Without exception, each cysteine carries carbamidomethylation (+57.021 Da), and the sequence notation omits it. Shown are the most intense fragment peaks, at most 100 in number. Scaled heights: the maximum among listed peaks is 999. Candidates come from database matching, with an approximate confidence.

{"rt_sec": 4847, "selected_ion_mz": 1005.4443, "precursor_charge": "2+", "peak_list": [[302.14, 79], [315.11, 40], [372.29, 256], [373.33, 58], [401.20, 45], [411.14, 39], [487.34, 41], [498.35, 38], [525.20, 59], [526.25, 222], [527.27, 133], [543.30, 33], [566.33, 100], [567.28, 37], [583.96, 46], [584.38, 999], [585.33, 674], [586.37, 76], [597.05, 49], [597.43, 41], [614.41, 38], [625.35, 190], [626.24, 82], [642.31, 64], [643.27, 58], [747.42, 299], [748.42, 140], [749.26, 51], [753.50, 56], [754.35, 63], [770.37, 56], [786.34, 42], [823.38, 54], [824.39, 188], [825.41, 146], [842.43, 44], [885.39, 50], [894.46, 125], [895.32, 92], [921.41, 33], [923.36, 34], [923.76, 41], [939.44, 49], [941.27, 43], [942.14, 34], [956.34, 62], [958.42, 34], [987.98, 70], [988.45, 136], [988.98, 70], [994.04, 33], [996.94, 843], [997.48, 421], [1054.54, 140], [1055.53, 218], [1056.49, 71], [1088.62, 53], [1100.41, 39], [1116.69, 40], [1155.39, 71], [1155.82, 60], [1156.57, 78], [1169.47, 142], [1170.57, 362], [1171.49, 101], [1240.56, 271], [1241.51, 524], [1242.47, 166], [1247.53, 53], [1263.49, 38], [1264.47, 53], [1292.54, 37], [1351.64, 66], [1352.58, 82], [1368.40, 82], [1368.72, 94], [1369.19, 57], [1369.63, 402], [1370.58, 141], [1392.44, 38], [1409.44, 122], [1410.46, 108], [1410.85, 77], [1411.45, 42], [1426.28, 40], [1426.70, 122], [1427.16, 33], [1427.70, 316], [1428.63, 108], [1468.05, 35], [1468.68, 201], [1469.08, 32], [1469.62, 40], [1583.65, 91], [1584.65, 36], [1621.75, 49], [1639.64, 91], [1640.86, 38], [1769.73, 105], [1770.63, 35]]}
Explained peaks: 315.11 [y3], 372.29 [y4], 373.33 [y4 M+1], 411.14 [b4-NH3], 487.34 [y5], 525.20 [b5-H2O], 526.25 [b5-NH3], 543.30 [b5], 566.33 [y6-H2O], 584.38 [y6], 614.41 [a6], 625.35 [b6-NH3], 626.24 [b6-NH3 M+1], 642.31 [b6], 747.42 [y7], 748.42 [y7 M+1], 753.50 [b7-NH3], 770.37 [b7], 823.38 [b8-H2O], 824.39 [b8-NH3], 894.46 [y8], 895.32 [y8 M+1], 939.44 [b9-NH3], 956.34 [b9], 1054.54 [y9], 1169.47 [y10], 1240.56 [y11], 1263.49 [b11], 1351.64 [y12-NH3], 1368.72 [y12], 1426.70 [b12], 1621.75 [b14-NH3]
Matches:
1. QLGEDVQADCFYPDGPAK (0.99)
Molecular formula: C87H128N22O31S; Theoretical neutral mass: 2008.8837 Da; Mass error: -4.8 ppm; Explained intensity: 36%; Bond coverage: 11 of 17; Protein match: YdbS-like PH domain-containing protein (AB1Y20_014949, A0AB34JZX6); Measured neutral mass: 2008.874 Da; Residues the ladder does not order: Q1-D5, P16-K18

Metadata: The biological source of the sample is Prymnesium parvum. Sample details: strain: 12B1; material: lyophilized cell pellet; extract: tryptic peptides (urea/SDS lysate). Cleavage enzyme: trypsin. The spectra come from Orbitrap Fusion, and fragmentation was by CID. Expect fragment mass errors of up to 0.5 m/z.